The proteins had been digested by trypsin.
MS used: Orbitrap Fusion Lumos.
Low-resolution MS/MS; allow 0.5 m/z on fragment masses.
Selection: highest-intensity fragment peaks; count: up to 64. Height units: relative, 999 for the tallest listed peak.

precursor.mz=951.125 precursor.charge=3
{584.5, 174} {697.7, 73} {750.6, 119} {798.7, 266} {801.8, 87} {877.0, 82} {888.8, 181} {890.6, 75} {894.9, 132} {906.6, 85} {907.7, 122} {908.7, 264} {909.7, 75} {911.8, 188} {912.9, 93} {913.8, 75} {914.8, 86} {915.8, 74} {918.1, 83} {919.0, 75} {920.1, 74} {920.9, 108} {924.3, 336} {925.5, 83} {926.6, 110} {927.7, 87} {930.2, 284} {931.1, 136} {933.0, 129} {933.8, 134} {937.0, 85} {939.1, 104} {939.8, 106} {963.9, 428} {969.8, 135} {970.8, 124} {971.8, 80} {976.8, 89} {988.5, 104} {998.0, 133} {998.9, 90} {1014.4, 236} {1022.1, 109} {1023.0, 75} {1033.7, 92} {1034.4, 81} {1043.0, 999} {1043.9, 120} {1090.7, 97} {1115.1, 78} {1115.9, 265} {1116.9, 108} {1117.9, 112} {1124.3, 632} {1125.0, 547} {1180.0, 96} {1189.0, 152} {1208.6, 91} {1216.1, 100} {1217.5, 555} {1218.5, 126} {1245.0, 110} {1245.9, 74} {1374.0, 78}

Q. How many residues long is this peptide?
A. 26 residues long.

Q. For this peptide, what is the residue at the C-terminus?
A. R, that is, arginine.

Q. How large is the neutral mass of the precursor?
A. It comes to 2850.353 Da, via (m/z − 1.00728) × 3.

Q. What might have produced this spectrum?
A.
- LGTM[Oxidation]GEYGTPNIDIEEGFITITHNGR - confident

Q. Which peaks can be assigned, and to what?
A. y5 584.5 | y6 697.7 | y7 798.7 | y8 911.8 | y10 1115.9 | y11 1245.0 | y12 1374.0 | y14(2+) 801.8 | y17(2+) 963.9 | y18(2+) 1014.4 | y19(2+) 1043.0 | y20(2+) 1124.3 | y21(2+) 1189.0 | y22(2+) 1217.5 | b9 926.6 | b7-18 750.6 | b9-18 908.7 | b17-18(2+) or y24-18(3+) 888.8 | b9-18 M+1 909.7 | y8 M+1 912.9 | y10 M+1 1116.9 | y11 M+1 1245.9

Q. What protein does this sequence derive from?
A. NAD-dependent epimerase/dehydratase domain-containing protein (SELMODRAFT_179226, D8SF21), residues 220 to 245; it is shared, with other genes numbering 1.

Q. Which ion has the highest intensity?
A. At m/z 1043.0 the ion is y19(2+), which denotes the last 19 residues (GTPNIDIEEGFITITHNGR), charge 2+.